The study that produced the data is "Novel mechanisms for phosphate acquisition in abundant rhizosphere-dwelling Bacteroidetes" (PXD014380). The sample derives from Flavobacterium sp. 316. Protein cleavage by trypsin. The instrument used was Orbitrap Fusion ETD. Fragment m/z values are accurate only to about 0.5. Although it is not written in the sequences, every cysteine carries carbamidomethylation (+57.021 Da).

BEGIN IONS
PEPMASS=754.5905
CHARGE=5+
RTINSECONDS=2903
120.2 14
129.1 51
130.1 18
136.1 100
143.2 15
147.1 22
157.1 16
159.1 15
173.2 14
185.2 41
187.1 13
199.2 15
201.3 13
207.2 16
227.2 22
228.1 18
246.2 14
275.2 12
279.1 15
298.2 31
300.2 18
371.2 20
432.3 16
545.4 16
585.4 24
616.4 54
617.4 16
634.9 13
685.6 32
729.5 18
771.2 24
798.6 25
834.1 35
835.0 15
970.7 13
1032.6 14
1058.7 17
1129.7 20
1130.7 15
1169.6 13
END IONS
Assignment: FSGGSHGFVVGHVTPEAYDGGGIALVKDGDLIAIDAVK, 90%
Elemental formula: C170H262N44O53 | Precursor mass error: +0.1 ppm | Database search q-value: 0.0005 | Precursor neutral mass: 3767.916 Da | Residues whose order the peaks leave open: F1-G11, P15-E16, D19-G22, A24-K27, D28-L31, D35-A36
Annotated peaks: 120.2 is imm(F) | 129.1 is y(1)-H2O | 136.1 is imm(Y) | 147.1 is y(1) | 207.2 is a(2) | 246.2 is y(2) | 432.3 is y(4) | 545.4 is y(5) | 585.4 is b(12)++ | 616.4 is y(6) | 617.4 is y(6) isotope | 634.9 is b(13)++ | 685.6 is b(14)++ | 729.5 is y(7) | 771.2 is y(15)++ | 798.6 is b(16)++ | 834.1 is b(17)++ | 970.7 is y(20)++ | 1032.6 is b(11) | 1058.7 is b(22)++ | 1129.7 is y(11) | 1130.7 is y(11) isotope | 1169.6 is b(12)